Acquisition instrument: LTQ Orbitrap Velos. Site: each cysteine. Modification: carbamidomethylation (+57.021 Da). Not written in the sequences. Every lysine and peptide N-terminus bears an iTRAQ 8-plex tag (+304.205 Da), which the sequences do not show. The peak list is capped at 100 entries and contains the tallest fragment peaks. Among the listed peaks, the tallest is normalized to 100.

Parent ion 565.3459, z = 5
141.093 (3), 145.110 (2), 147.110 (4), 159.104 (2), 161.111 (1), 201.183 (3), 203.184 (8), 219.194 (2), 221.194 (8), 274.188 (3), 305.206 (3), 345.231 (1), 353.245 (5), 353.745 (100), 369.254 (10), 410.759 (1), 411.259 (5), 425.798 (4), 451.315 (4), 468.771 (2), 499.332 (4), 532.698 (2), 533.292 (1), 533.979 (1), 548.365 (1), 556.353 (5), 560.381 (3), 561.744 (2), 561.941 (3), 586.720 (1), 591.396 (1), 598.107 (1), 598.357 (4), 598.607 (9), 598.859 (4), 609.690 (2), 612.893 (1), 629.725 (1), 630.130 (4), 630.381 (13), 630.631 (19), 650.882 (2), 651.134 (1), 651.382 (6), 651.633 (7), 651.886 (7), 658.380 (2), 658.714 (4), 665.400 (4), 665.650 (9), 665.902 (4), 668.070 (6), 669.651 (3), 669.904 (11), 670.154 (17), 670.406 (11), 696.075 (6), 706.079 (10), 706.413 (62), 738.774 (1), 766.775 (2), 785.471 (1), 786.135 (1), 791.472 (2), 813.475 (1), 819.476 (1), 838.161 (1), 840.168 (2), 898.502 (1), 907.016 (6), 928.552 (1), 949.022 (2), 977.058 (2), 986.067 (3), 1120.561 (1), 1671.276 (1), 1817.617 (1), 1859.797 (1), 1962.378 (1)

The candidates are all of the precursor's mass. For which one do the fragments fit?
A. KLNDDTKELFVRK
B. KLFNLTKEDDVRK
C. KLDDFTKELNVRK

Answer: B
Series b and y, matched ions: 9 for A, 17 for B and 10 for C.

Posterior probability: 0.99
Peak assignments:
305.21,tag ion
345.23,y3-NH3++
353.75,y3++
369.25,b1++
411.26,y4++
425.80,b2++
451.32,y1
468.77,y5++
499.33,b3++
533.29,y6++
556.35,b4++
561.74,parent-H2O^5
561.94,parent-NH3^5
586.72,b7+++
612.89,b5++
629.73,b8+++
658.38,y11+++
668.07,b9+++
696.08,y12+++
706.41,b10+++
791.47,b12+++